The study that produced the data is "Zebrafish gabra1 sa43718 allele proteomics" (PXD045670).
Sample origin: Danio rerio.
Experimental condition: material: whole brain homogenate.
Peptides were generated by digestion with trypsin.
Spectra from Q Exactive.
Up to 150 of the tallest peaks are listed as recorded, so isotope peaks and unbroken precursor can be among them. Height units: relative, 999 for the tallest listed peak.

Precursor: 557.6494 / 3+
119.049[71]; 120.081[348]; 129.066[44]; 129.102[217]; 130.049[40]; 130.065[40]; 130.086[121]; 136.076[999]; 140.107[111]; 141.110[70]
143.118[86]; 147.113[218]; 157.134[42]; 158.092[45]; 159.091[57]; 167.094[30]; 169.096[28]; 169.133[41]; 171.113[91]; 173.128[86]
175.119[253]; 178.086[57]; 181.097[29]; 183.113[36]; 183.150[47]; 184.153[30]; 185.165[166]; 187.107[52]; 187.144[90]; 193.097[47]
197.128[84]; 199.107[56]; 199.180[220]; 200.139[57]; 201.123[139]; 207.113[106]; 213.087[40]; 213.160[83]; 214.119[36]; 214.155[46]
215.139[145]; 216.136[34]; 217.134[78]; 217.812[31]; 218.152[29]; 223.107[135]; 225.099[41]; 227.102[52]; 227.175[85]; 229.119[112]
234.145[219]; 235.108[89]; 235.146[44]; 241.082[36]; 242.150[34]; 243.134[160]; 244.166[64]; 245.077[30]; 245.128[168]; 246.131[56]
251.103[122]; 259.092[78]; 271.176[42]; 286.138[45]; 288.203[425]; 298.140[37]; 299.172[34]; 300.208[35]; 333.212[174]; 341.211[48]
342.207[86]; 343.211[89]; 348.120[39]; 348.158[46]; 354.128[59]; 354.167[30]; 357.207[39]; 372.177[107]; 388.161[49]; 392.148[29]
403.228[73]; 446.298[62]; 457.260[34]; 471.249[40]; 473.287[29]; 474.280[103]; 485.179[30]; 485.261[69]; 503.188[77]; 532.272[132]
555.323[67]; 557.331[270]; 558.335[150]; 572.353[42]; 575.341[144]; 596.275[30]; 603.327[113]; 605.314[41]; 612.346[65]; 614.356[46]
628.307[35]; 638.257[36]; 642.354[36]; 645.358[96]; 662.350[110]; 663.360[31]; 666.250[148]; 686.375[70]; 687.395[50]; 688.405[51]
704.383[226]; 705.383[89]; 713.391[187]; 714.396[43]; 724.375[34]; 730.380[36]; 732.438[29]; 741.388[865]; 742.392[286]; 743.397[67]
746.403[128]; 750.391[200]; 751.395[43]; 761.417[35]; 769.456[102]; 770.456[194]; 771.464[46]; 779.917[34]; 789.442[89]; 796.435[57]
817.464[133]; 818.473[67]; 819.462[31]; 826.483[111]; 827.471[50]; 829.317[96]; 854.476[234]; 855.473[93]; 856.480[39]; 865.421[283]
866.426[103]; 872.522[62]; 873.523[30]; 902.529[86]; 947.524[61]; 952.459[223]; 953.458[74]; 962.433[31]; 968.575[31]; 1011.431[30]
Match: LIRGDGEILEEIVSK, probability 99%
Elemental formula: C73H127N19O25 | Monoisotopic mass: 1669.9251 Da | Precursor error: +0.8 ppm | Share of listed intensity explained: 31% | Cleavages seen: 11 of 14 | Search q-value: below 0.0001 | Order taken from the database: R3-D5
Peaks accounted for: y1-H2O (129.102), y1-NH3 (130.086), y1 (147.113), a2 (199.180), y4-NH3^2 (215.139), y2-H2O (216.136), b2 (227.175), y2 (234.145), y2+i (235.146), y3 (333.212), int. LEE-H2O (354.167), int. LEE (372.177), y4 (446.298), y8-NH3^2 (457.260), int. EILE (485.261), b5 (555.323), y5 (575.341), b6 (612.346), y6-H2O (686.375), y6 (704.383), y6+i (705.383), a7 (713.391), a7+i (714.396), b7 (741.388), b7+i (742.392), b7+2i (743.397), y7 (817.464), y7+i (818.473), a8 (826.483), b8 (854.476), b8+i (855.473), b8+2i (856.480)
Looks chimeric with: DYSHYYVTIEDLR, 3+, precursor 558.60. Ions: y1 (175.119), y2 (288.203), y3 (403.228), b4 (503.188), y4 (532.272), y5 (645.358), b5 (666.250), y6 (746.403), b6 (829.317)